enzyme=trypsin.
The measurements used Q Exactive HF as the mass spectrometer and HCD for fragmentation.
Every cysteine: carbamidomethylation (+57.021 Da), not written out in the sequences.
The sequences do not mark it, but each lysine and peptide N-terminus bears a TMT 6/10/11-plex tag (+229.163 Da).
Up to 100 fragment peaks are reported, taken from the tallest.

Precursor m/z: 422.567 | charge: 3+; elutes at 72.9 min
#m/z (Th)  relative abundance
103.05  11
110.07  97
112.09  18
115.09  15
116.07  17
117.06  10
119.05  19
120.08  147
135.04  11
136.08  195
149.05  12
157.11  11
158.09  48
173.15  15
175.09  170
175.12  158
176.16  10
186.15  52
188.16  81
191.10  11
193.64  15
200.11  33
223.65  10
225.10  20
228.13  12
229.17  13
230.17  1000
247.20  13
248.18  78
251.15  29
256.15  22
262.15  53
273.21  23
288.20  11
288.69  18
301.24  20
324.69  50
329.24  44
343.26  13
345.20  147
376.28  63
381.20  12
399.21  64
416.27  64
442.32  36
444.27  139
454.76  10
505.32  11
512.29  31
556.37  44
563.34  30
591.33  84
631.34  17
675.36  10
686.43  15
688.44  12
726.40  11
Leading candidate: DVFYLHSR
Reliability: 99%
Also possible: none close
Calculated monoisotopic mass: 1264.6767 Da
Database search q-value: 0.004
Peptide ends: one end was not made by the enzyme
Order taken from the database: none
Marked peaks: 110.07 is immonium H, 112.09 is immonium R-NH3, 120.08 is immonium F, 136.08 is immonium Y, 157.11 is y1-H2O, 158.09 is y1-NH3, 175.12 is y1, 191.10 is y3-H2O^2+, 200.11 is y3^2+, 230.17 is tag ion, 262.15 is y2, 345.20 is b1, 381.20 is y3-H2O, 399.21 is y3, 416.27 is a2, 444.27 is b2, 512.29 is y4, 563.34 is a3, 591.33 is b3, 675.36 is y5